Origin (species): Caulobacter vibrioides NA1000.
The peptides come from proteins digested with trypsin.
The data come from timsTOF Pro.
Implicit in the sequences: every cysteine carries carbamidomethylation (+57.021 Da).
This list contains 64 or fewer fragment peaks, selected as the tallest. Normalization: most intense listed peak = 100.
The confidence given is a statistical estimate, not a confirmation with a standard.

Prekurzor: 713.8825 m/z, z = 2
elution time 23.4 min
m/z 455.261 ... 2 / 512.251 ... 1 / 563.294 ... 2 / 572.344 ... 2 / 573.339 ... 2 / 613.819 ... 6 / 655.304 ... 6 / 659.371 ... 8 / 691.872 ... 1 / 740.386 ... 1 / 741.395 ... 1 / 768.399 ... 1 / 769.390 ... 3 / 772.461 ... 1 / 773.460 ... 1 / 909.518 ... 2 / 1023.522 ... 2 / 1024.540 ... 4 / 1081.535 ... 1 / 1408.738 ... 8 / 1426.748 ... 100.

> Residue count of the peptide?
14 residues in total.

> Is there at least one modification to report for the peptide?
Modifications to report: none.

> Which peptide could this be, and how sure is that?
SITTDHISPAGSIK - secure

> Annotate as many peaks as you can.
572.344 [y6] | 659.371 [y7] | 772.461 [y8] | 909.518 [y9] | 455.261 [y9^2] | 1024.540 [y10] | 563.294 [y11^2] | 613.819 [y12^2] | 655.304 [b6] | 768.399 [b7] | 1023.522 [b10] | 512.251 [b10^2] | 1426.748 [p]

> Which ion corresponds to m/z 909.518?
The peak at m/z 909.518 belongs to y9, i.e. the last 9 residues (HISPAGSIK), charge 1+.